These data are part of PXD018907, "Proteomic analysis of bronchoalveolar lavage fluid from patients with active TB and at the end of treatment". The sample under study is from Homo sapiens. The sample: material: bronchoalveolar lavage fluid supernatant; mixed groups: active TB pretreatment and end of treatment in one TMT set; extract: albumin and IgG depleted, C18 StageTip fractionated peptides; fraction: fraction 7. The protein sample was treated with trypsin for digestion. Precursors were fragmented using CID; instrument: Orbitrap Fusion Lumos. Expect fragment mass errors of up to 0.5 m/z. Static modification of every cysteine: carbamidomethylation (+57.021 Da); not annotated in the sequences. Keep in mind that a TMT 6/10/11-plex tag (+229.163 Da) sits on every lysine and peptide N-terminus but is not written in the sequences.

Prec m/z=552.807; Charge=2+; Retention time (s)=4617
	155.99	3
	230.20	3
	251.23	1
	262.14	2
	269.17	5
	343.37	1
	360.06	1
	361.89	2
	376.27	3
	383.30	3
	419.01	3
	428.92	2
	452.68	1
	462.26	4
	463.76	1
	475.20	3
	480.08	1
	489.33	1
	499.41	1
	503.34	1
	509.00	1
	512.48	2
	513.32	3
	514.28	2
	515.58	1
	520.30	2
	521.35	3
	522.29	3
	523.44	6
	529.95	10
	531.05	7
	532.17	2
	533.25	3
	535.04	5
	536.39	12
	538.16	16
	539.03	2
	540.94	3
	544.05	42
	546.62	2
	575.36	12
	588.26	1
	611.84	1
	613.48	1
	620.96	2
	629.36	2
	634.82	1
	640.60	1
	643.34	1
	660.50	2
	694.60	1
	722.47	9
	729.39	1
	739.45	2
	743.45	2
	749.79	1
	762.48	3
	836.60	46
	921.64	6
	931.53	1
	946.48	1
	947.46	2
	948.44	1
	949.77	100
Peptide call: TMLFNIH (0.98)
Modified residues: only the fixed ones
Molecular formula: C48[13C]4H82N11[15N]O12S
Bonds covered: 5 of 6
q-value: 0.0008
Observed mass: 1103.599 Da
Peptide ends: one end was not made by the enzyme
Peak labels: y1 = 155.99 | y2 = 269.17 | y3 = 383.30 | y4 = 529.95 | b2 = 462.26 | b3 = 575.36 | b4 = 722.47 | b5 = 836.60 | b6 = 949.77 | y4-NH3 = 513.32 | a6 = 921.64 | precursor-H2O²⁺ = 544.05